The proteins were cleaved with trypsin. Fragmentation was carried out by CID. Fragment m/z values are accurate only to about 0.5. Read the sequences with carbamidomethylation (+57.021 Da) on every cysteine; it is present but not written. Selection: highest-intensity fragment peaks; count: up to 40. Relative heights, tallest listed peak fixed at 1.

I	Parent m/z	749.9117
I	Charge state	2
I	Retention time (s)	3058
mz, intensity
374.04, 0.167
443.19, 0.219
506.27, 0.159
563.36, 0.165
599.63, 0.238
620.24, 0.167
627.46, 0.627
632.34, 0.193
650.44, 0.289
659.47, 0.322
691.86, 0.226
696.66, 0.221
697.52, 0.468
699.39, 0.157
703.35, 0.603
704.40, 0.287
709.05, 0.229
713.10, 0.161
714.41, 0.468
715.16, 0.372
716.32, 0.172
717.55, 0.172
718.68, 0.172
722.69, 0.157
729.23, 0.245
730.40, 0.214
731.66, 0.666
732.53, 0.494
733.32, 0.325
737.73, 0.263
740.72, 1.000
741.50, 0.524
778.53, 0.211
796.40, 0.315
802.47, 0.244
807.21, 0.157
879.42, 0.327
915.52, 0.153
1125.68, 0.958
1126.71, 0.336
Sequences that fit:
#1 SGQTPILVATDVAAR (fairly confident)
Elemental formula: C64H111N19O22
Calculated monoisotopic mass: 1497.8151 Da
Matched intensity: 41%
Bonds covered: 5 of 14
Measured neutral mass: 1497.809 Da
Stretches of unproven order: S1-T4, P5-I6, T10-R15
Peak identities: 374.04 -> b4; 443.19 -> a5; 563.36 -> y11++; 632.34 -> y6; 697.52 -> b7 or y14-H2O++; 703.35 -> y7; 704.40 -> y7 iso1; 740.72 -> precursor-H2O++; 778.53 -> b8-H2O; 796.40 -> b8; 802.47 -> y8; 915.52 -> y9; 1125.68 -> y11; 1126.71 -> y11 iso1